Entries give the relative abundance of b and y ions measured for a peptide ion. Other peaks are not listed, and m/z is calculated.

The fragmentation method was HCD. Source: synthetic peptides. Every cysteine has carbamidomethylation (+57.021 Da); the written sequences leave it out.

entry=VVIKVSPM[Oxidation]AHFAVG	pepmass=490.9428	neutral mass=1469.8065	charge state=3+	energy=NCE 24
Product m/z	rel. int.	ion
175.108	8	y2+
199.144	18	b2+
312.228	2	b3+
423.202	2	y8++
539.392	1	b5+
539.807	8	b10++
580.300	4	y11++
613.342	15	b11++
626.424	3	b6+
636.842	40	y12++
648.860	100	b12++
686.376	9	y13++
698.394	26	b13++
845.397	2	y8+
932.429	2	y9+
1031.498	3	y10+

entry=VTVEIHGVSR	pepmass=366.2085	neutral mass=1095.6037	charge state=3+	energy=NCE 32
Product m/z	rel. int.	ion
175.119	18	y1+
201.123	59	b2+
262.151	8	y2+
278.154	94	y5++
334.696	18	y6++
361.219	8	y3+
399.217	10	y7++
418.241	100	y4+
448.751	9	y8++
499.275	3	y9++
555.300	87	y5+
668.384	35	y6+
797.426	47	y7+
896.495	2	y8+

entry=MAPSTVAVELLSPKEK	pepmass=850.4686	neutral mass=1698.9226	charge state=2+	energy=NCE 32
Product m/z	rel. int.	ion
147.113	10	y1+
203.085	10	b2+
276.155	8	y2+
300.138	4	b3+
404.250	4	y3+
488.217	2	b5+
501.303	58	y4+
587.286	7	b6+
588.335	40	y5+
657.387	7	y12++
658.323	5	b7+
700.903	5	y13++
701.419	24	y6+
749.430	100	y14++
757.391	2	b8+
784.948	10	y15++
814.503	24	y7+
886.434	3	b9+
943.546	50	y8+
999.518	3	b10+
1042.614	46	y9+
1113.651	94	y10+
1212.720	30	y11+
1313.767	16	y12+
1400.800	18	y13+
1497.852	20	y14+

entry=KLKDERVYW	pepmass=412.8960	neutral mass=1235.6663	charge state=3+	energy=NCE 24
Product m/z	rel. int.	ion
205.097	36	y1+
242.186	2	b2+
243.158	2	b4++
368.160	8	y2+
376.690	1	y5++
385.730	6	b6++
435.264	11	b7++
485.308	3	b4+
498.251	5	y7++
516.795	100	b8++
554.793	26	y8++
623.330	2	y4+
752.373	2	y5+
867.400	3	y6+

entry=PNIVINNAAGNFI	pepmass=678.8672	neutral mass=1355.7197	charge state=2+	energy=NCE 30
Product m/z	rel. int.	ion
132.102	11	y1+
212.103	58	b2+
279.170	55	y2+
325.187	100	b3+
424.255	76	b4+
537.340	36	b5+
651.382	11	b6+
765.425	16	b7+
836.462	20	b8+
907.500	9	b9+
964.521	11	b10+
1078.564	27	b11+

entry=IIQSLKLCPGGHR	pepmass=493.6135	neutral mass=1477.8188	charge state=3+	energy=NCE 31
Product m/z	rel. int.	ion
175.119	22	y1+
227.175	34	b2+
262.140	15	y5++
312.178	5	y2+
342.156	5	y6++
355.234	6	b3+
369.199	6	y3+
426.221	12	y4+
462.745	25	y8++
519.287	18	y9++
523.274	95	y5+
562.803	60	y10++
626.833	100	y11++
683.304	43	y6+
796.388	60	y7+
924.483	20	y8+
1037.567	8	y9+
1124.599	5	y10+

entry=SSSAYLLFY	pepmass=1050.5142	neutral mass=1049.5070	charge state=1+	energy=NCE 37
Product m/z	rel. int.	ion
175.071	36	b2+
182.081	14	y1+
262.103	31	b3+
329.150	47	y2+
333.140	100	b4+
496.204	44	b5+
609.288	14	b6+

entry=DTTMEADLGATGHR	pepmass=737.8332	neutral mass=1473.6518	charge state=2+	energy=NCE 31
Product m/z	rel. int.	ion
175.119	15	y1+
217.082	8	b2+
312.178	5	y2+
318.130	25	b3+
369.199	12	y3+
449.170	8	b4+
449.230	3	y9++
470.247	20	y4+
513.752	7	y10++
541.284	16	y5+
578.213	8	b5+
579.272	11	y11++
598.306	76	y6+
629.796	12	y12++
649.250	5	b6+
680.320	3	y13++
711.390	63	y7+
764.277	6	b7+
826.417	67	y8+
897.454	100	y9+
1026.496	95	y10+
1157.537	34	y11+
1258.584	13	y12+

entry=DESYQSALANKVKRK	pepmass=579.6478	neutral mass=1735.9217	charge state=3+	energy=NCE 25
Product m/z	rel. int.	ion
245.077	34	b2+
332.109	11	b3+
422.280	2	y7++
478.822	2	y8++
495.172	1	b4+
514.340	4	y9++
557.856	24	y10++
621.886	36	y11++
703.417	29	y12++
746.933	100	y13++

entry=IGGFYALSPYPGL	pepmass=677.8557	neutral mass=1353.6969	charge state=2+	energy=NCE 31
Product m/z	rel. int.	ion
132.102	2	y1+
171.113	1	b2+
189.123	4	y2+
228.134	3	b3+
286.176	100	y3+
449.239	7	y4+
546.292	4	y5+
609.303	10	b6+
633.324	11	y6+
722.387	4	b7+
746.408	1	y7+
809.419	2	b8+
906.472	2	b9+
1069.535	4	b10+
1127.577	1	y10+
1223.609	2	b12+

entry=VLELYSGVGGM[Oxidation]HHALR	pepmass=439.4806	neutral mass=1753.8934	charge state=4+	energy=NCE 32
Product m/z	rel. int.	ion
175.119	18	y1+
213.160	29	b2+
248.653	4	y4++
279.810	1	y7+++
288.203	9	y2+
298.817	5	y8+++
317.183	17	y5++
331.840	2	y9+++
342.202	34	b3+
359.240	26	y3+
390.700	5	y6++
419.211	9	y7++
447.722	100	y8++
455.286	11	b4+
496.299	41	y4+
497.256	10	y9++
525.767	26	y10++
569.283	25	y11++
618.350	2	b5+
633.358	16	y5+
650.814	8	y12++
707.356	1	y13++
762.403	1	b7+
837.415	2	y7+
894.436	7	y8+

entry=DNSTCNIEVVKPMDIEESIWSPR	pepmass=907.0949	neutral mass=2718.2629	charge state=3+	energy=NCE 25
Product m/z	rel. int.	ion
175.119	10	y1+
230.077	51	b2+
272.172	13	y2+
317.109	10	b3+
359.204	35	y3+
545.283	60	y4+
658.367	10	y5+
730.348	51	y12++
745.399	44	y6+
794.395	100	y13++
805.315	32	b7+
843.930	38	y14++
874.442	36	y7+
893.464	40	y15++
957.985	86	y16++
1003.484	53	y8+
1014.527	14	y17++
1071.549	41	y18++
1132.494	28	b10+
1151.564	35	y19++
1202.088	15	y20++
1224.557	15	b21++
1245.604	29	y21++
1459.689	42	y12+

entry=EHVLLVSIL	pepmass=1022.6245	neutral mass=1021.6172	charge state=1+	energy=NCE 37
Product m/z	rel. int.	ion
267.109	79	b2+
366.177	100	b3+
479.261	32	b4+
592.345	15	b5+
691.414	2	b6+